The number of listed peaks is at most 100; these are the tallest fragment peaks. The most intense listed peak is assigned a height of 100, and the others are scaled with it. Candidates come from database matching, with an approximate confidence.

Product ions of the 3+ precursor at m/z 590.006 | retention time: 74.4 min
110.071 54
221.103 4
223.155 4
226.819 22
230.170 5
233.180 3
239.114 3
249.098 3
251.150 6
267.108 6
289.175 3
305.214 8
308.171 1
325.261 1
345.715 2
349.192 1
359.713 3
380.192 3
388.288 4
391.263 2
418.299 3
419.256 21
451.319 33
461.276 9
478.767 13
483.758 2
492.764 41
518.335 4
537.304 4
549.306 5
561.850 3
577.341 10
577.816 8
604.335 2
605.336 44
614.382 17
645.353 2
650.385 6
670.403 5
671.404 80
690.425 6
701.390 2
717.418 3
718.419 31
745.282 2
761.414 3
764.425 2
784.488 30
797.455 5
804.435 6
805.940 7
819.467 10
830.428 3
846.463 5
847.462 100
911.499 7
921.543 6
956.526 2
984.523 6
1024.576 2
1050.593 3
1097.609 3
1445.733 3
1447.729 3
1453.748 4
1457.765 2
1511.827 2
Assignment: (+304.21)-NWLEHLGYK(+304.21) 99%
Modifications: a TMTpro tag on the N-terminus and a TMTpro tag on K9
Elemental formula: C71[13C]14H128N16[15N]4O20
Backbone bonds with an ion: 8 of 8
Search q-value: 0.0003
Organism: Bdellovibrio bacteriovorus
Order not shown by the fragments: none
Explained peaks: {"y(1)+": 451.319, "y(2)+": 614.382, "y(3)+": 671.404, "y(4)+": 784.488, "y(5)+": 921.543, "y(5)++": 461.276, "y(6)+": 1050.593, "b(1)+": 419.256, "b(2)+": 605.336, "b(3)+": 718.419, "b(4)+": 847.462, "b(5)+": 984.523, "b(5)++": 492.764, "b(6)+": 1097.609, "b(6)++": 549.306, "b(7)++": 577.816, "b(3)-NH3+": 701.390, "b(4)-NH3+": 830.428, "b(5)-H2O++": 483.758, "a(1)+": 391.263, "a(2)+": 577.341, "a(3)+": 690.425, "a(4)+": 819.467, "a(5)+": 956.526, "int(HL-CO)": 223.155, "int(EH-CO)": 239.114, "int(EH-H2O)": 249.098, "int(HL)": 251.150, "int(EH)": 267.108, "int(HLG)": 308.171, "int(LEH)": 380.192, "imm(H)": 110.071, "intact tag": 305.214}

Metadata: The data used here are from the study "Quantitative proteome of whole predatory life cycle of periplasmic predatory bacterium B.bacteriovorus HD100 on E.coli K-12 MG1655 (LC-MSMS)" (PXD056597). The analysed material came from Bdellovibrio bacteriovorus HD100. Sample details: strain: HD100 and K-12 MG1655; material: cell pellet; genotype: wild type; medium: Ca/HEPES buffer. Proteolysis was carried out with trypsin. Acquisition instrument: Orbitrap Fusion Lumos.